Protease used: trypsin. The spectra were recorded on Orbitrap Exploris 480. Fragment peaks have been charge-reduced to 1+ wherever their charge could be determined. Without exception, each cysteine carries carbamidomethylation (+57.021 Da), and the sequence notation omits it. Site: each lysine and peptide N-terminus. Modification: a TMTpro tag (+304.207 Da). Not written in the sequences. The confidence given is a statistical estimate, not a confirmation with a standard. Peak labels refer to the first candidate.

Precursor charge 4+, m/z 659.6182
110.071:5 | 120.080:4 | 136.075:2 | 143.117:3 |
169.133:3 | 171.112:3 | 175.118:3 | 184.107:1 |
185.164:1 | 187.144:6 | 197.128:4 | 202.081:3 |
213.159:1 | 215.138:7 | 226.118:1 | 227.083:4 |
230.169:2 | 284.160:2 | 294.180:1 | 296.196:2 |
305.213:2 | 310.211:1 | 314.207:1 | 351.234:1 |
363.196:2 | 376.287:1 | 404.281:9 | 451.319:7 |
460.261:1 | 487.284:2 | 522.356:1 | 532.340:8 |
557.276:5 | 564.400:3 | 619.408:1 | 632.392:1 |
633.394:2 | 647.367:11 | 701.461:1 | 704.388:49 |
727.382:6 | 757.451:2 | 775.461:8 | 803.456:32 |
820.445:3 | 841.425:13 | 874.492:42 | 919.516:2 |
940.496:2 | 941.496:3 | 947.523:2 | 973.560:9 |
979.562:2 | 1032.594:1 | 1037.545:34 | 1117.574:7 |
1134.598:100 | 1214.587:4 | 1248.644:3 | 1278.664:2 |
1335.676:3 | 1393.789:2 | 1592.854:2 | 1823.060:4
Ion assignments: 110.071: immonium H | 143.117: internal VA-CO | 169.133: internal PV-CO | 171.112: internal VA | 175.118: y(1)+ | 185.164: internal VI-CO | 187.144: internal IT-CO | 197.128: internal PV | 202.081: internal SN | 213.159: internal VI | 215.138: internal IT | 294.180: internal PPV | 296.196: internal VIT-H2O | 305.213: whole tag | 314.207: internal VIT | 363.196: y(3)+ | 376.287: a(1)+ | 404.281: b(1)+ | 532.340: b(2)+ | 557.276: y(5)+ | 647.367: b(3)+ | 704.388: b(4)+ | 727.382: y(7)+ | 775.461: a(5)+ | 803.456: b(5)+ | 841.425: y(8)+ | 874.492: b(6)+ | 940.496: y(9)+ | 973.560: b(7)+ | 1037.545: y(10)+ | 1117.574: y(11)-NH3+ | 1134.598: y(11)+ | 1248.644: y(12)+ | 1335.676: y(13)+
Likeliest peptide: VQDGVAVITLSNPPVNGLGHSTR - almost certain
Elemental formula: C108[13C]7H192N32[15N]2O36
Theoretical neutral mass: 2634.4414 Da
Bond coverage: 17 of 22
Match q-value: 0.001
Neutral mass: 2634.444 Da
Order not shown by the fragments: I8-L10, G17-L18, G19-H20, S21-T22